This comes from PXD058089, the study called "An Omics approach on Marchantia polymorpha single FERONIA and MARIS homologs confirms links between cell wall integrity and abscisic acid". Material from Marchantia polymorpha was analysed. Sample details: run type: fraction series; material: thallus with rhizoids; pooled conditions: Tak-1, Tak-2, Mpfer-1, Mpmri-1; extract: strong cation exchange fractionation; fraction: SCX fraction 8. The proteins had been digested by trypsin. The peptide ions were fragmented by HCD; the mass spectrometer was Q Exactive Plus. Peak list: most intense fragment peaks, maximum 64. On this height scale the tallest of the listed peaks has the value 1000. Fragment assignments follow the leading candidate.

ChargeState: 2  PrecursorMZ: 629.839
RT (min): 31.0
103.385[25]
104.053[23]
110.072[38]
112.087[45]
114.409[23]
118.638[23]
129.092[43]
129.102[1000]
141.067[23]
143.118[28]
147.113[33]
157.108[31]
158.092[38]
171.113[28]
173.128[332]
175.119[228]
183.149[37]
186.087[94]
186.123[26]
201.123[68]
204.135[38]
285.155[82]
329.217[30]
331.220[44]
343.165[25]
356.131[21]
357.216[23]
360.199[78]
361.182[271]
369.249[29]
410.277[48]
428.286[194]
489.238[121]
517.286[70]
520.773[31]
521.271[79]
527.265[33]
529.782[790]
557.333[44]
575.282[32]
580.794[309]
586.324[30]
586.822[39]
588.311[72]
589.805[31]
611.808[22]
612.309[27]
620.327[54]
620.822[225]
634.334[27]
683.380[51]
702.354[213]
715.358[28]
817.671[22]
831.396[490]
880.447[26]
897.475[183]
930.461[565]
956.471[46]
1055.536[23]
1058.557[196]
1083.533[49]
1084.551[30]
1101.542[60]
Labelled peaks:
- y1, 175.12
- y3, 360.20
- y4, 489.24
- y5, 588.31
- y6, 702.35
- y7, 831.40
- y8, 930.46
- y9, 1058.56
- y9^2, 529.78
- y10^2, 586.32
- b2, 201.12
- b3, 329.22
- b4, 428.29
- b5, 557.33
- b10, 1084.55
- y1-H2O, 157.11
- y1-NH3, 158.09
- y6-NH3^2, 343.17
- y9-H2O^2, 520.77
- y9-NH3^2, 521.27
- b4-H2O, 410.28
- a2, 173.13
- internal AN, 186.09
- internal KVE, 357.22
- immonium R-NH3, 112.09
- y10^2 13C, 586.82
Peptide: SIKVENVEANR (almost certain)
Modifications: none; Calculated mass: 1257.6677 Da; Share of listed intensity explained: 56%; Bond coverage: 9 of 10; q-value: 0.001; Source protein: Fructose-bisphosphate aldolase (AXG93_4324s1250, A0A176VZW8); Location: 42-52; Observed mass: 1257.663 Da; Specificity: one end was not made by the enzyme